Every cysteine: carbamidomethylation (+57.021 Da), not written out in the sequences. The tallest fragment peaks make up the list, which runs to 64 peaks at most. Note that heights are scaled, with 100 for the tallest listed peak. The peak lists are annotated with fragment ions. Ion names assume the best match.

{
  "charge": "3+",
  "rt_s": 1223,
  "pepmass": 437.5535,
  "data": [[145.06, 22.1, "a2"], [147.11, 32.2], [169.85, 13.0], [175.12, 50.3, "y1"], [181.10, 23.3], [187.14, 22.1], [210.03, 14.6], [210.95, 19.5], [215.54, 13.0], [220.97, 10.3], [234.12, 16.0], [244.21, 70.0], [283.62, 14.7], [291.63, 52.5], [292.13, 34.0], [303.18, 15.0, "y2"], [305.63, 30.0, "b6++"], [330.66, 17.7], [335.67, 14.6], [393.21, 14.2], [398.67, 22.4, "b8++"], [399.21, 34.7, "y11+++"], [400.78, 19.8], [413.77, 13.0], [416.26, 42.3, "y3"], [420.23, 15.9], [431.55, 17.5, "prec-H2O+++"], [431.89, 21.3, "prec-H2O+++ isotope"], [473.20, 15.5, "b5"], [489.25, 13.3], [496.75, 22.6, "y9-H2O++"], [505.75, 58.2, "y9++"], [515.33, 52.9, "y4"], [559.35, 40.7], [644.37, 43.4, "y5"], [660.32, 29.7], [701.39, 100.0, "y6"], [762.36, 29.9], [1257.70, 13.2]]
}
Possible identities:
1) N[Deamidated]GKGDHGEVLQR (98%)
Modified residues: deamidation on N1
Chemical formula: C53H87N19O20
Calculated mass: 1309.6375 Da
Precursor mass error: +0.9 ppm
Explained intensity: 50%
Cleavages seen: 9 of 11

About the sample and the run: This one is from Entamoeba histolytica HM-1:IMSS. Experimental condition: strain: HM-1:IMSS; material: trophozoites; genotype: HA-EhRacM overexpression; treatment: DSP crosslinking; medium: BIS medium; extract: anti-HA co-immunoprecipitation eluate. The proteins underwent trypsin digestion. Acquired on Orbitrap Fusion Lumos.